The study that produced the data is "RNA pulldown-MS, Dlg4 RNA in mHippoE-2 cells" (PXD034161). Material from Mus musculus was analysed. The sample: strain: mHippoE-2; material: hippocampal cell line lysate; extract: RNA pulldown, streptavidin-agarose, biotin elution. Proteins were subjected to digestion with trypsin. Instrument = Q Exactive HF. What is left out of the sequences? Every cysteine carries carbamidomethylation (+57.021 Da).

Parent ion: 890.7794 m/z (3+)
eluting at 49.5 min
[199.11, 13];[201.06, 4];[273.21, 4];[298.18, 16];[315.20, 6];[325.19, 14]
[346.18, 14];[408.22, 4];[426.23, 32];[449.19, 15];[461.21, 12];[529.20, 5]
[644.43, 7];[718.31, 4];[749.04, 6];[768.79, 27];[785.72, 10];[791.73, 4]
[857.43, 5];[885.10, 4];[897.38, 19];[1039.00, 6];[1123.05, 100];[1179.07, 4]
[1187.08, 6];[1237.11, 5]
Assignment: TPVQPASLPLRGEQEAVPHSDDGGGR
ID confidence: probable, 90%
Molecular formula: C112H180N36O40 | Mass error: +0.2 ppm | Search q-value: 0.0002 | Protein: Tastin (Troap, B7ZNG4) | Protein positions: 258-283 | Neutral mass: 2669.316 Da | Order not shown by the fragments: T1-P2, P5-A6, S7-V17, P18-D21, G23-R26
Peak identities:
1123.05,y22++
426.23,b4+
897.38,y9+
298.18,b3+
449.19,y9++
325.19,internal-PVQ
346.18,y4+
199.11,b2+
461.21,y5+
1187.08,y23++
1039.00,y20++
408.22,b4-H2O+
718.31,y14-H2O++
885.10,p-NH3+++